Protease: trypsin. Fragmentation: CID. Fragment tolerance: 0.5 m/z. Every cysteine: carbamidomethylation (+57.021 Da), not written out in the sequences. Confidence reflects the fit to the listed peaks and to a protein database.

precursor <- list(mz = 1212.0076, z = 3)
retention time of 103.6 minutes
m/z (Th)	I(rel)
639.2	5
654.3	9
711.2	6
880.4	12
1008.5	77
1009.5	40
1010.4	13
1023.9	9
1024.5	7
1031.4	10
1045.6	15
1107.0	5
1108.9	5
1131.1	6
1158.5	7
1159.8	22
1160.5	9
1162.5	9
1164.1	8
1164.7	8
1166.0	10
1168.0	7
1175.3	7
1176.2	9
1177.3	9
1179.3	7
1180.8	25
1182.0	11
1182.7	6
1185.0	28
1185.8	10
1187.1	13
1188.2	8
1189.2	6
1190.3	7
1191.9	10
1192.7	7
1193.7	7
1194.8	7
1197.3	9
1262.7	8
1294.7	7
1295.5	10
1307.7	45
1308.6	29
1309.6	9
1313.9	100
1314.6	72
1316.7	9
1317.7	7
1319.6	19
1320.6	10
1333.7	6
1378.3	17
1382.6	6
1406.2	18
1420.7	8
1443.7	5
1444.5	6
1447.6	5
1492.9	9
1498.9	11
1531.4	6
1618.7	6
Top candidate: LLPMAIQIQPPNPSSPAPTLFLPSDPPLAWLLAK
Reliability: low, 60%
Precursor neutral mass: 3633.001 Da
Peak identities:
1307.7	y12
654.3	y12++
1420.7	y13 +L
1023.9	y19++
1159.8	y22++ +PSS
639.2	b6
880.4	b8 +QI
1316.7	b12
1164.1	b22++
1008.5	y9 or b9
1313.9	y25++ or b25++
1308.6	y12 isotope
1317.7	b12 isotope